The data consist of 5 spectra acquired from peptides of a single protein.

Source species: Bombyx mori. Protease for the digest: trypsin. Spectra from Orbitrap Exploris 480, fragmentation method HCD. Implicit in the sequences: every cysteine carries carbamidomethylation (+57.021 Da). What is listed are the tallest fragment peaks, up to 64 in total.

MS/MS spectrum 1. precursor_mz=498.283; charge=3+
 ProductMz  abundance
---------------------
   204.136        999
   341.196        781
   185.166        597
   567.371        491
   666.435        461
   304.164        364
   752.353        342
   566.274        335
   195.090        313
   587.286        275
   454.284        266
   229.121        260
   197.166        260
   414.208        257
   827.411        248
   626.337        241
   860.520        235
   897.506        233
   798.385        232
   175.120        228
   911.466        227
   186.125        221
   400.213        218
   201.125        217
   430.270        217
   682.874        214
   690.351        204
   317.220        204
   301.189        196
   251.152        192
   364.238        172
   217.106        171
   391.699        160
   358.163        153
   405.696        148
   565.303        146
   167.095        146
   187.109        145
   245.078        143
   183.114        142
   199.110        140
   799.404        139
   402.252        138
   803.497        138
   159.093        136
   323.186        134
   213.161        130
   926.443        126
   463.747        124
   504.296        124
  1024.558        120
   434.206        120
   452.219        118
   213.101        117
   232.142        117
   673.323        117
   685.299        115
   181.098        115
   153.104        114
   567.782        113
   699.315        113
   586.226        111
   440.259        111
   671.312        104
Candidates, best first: {"KLDEFGHVLLHGK": 0.99}
Peaks accounted for: y2-H2O = 186.13 | y2-NH3 = 187.11 | y2 = 204.14 | y3-H2O = 323.19 | y3 = 341.20 | internal LDE = 358.16 | internal LLH = 364.24 | y7^2+ = 402.25 | b7-NH3^2+ = 405.70 | b7^2+ = 414.21 | y4 = 454.28 | b8^2+ = 463.75 | y9^2+ = 504.30 | y5 = 567.37 | y11^2+ = 626.34 | y6 = 666.44 | b6-NH3 = 673.32 | y12^2+ = 682.87 | b6 = 690.35 | y7 = 803.50 | b7 = 827.41 | y8 = 860.52

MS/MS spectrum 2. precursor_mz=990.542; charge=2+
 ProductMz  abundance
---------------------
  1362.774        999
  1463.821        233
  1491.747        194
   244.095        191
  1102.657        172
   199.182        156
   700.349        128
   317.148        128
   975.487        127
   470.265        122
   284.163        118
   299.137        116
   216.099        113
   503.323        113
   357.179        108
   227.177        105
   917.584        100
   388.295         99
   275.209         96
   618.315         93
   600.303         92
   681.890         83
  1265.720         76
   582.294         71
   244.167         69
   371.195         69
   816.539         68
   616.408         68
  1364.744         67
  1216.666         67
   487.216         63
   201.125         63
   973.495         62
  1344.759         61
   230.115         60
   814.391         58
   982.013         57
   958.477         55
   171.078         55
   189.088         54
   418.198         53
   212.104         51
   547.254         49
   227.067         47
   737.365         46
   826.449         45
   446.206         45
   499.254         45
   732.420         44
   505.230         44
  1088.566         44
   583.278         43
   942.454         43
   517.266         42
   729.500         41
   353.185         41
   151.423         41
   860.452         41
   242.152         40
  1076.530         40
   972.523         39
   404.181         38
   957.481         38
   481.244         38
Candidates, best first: {"LSTSQTPYGQTSLLDLKK": 0.99}
Peaks accounted for: internal ST-H2O = 171.08 | internal ST = 189.09 | internal LL-CO = 199.18 | b2 = 201.13 | internal QT-H2O = 212.10 | internal SQ = 216.10 | internal LL = 227.18 | internal QT = 230.12 | y2 = 275.21 | b3-H2O = 284.16 | internal TSQ-H2O = 299.14 | internal TSQ = 317.15 | b4-H2O = 371.20 | y3 = 388.30 | internal STSQ = 404.18 | internal TSQT = 418.20 | internal PYGQ = 446.21 | b5-H2O = 499.25 | y4 = 503.32 | b5 = 517.27 | internal PYGQT = 547.25 | b6-H2O = 600.30 | y5 = 616.41 | b6 = 618.32 | y12^2+ = 681.89 | y6 = 729.50 | y13^2+ = 732.42 | y10 = 1102.66 | y11 = 1265.72 | y12-H2O = 1344.76 | y12 = 1362.77 | y13 = 1463.82

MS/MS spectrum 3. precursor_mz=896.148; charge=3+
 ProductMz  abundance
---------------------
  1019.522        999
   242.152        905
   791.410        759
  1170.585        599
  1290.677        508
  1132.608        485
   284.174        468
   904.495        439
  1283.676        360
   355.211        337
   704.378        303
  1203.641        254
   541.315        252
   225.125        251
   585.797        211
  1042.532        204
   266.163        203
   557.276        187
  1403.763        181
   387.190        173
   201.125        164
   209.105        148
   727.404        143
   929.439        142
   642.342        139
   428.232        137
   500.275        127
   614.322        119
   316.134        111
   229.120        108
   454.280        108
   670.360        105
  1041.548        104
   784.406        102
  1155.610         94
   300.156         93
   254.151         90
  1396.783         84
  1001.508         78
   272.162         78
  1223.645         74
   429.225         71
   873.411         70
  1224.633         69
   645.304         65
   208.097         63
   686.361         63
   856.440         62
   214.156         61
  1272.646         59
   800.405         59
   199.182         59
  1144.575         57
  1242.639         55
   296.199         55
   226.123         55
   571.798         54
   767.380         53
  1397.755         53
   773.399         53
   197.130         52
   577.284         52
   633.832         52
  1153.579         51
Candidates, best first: {"LQWELNKEEILSAIDISYSVAHK": 0.99}
Peaks accounted for: internal LS = 201.13 | internal AH = 209.11 | a2 = 214.16 | b2-NH3 = 225.13 | internal ID = 229.12 | b2 = 242.15 | internal LSA-H2O = 254.15 | y2-H2O = 266.16 | internal LSA = 272.16 | y2 = 284.17 | internal AID = 300.16 | internal WE = 316.13 | y3 = 355.21 | internal KEE = 387.19 | b3 = 428.23 | y4 = 454.28 | internal KEEI = 500.28 | y5 = 541.32 | b4 = 557.28 | b9-NH3^2+ = 577.28 | b9^2+ = 585.80 | b10-NH3^2+ = 633.83 | b10^2+ = 642.34 | b5 = 670.36 | y6-H2O = 686.36 | y6 = 704.38 | b6-NH3 = 767.38 | y7-H2O = 773.40 | b6 = 784.41 | y7 = 791.41 | y8 = 904.50 | y9-H2O = 1001.51 | y9 = 1019.52 | b8 = 1041.55 | y10 = 1132.61 | b9 = 1170.59 | y11 = 1203.64 | b10 = 1283.68 | y12 = 1290.68 | y13 = 1403.76

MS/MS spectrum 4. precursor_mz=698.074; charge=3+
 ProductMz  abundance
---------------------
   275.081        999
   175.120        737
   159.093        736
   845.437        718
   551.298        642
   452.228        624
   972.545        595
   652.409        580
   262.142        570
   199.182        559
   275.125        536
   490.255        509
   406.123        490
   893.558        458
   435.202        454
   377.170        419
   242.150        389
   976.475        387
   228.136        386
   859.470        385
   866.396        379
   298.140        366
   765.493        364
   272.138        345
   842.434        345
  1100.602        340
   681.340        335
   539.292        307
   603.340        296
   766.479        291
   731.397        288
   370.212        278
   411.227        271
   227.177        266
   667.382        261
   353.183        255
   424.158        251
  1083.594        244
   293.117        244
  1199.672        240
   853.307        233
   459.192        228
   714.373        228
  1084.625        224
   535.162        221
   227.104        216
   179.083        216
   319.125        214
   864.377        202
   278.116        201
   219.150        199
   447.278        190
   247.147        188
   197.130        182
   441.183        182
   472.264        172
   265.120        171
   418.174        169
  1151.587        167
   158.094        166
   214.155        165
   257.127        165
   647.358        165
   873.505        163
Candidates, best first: {"LLKPAEIQVQIQQILDDK": 0.99}
Peaks accounted for: a2 = 199.18 | b2 = 227.18 | y2 = 262.14 | internal PAE = 298.14 | internal QIQ = 370.21 | y3 = 377.17 | internal PAEI = 411.23 | b8^2+ = 447.28 | y4 = 490.26 | y5 = 603.34 | b6 = 652.41 | y6-NH3 = 714.37 | y6 = 731.40 | b7 = 765.49 | y7-NH3 = 842.43 | b8 = 893.56 | y8 = 972.55 | y9 = 1100.60 | y10 = 1199.67

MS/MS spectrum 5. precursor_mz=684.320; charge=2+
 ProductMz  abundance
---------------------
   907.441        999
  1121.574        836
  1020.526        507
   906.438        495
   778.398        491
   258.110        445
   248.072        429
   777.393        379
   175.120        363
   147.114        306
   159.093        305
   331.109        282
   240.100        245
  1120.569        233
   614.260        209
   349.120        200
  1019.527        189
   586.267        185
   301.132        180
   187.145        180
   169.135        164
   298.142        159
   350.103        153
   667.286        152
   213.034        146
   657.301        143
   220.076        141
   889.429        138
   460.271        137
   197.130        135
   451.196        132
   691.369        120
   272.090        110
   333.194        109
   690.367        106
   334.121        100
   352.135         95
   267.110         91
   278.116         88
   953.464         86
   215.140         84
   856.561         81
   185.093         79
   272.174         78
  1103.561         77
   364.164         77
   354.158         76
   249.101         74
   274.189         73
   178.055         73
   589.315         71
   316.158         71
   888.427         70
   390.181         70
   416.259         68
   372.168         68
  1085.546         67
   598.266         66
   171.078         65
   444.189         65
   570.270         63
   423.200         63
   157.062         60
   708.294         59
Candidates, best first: {"SCTIESTEWVR": 0.99}
Peaks accounted for: imm(W) = 159.09 | y1 = 175.12 | a2 = 220.08 | b2 = 248.07 | y2 = 274.19 | b3-H2O = 331.11 | b3 = 349.12 | b4-H2O = 444.19 | y3 = 460.27 | y4 = 589.32 | y5 = 690.37 | y6 = 777.39 | y7-H2O = 888.43 | y7 = 906.44 | y8 = 1019.53 | y9 = 1120.57

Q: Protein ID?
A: carnitine O-palmitoyltransferase (101737109, A0A8R2AIX3).

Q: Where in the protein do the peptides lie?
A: LLKPAEIQVQIQQILDDK (352-369), KLDEFGHVLLHGK (433-445), LQWELNKEEILSAIDISYSVAHK (515-537), SCTIESTEWVR (605-615), LSTSQTPYGQTSLLDLKK (682-699).

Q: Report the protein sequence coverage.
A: The protein has 778 residues and they cover 83 of them (11%).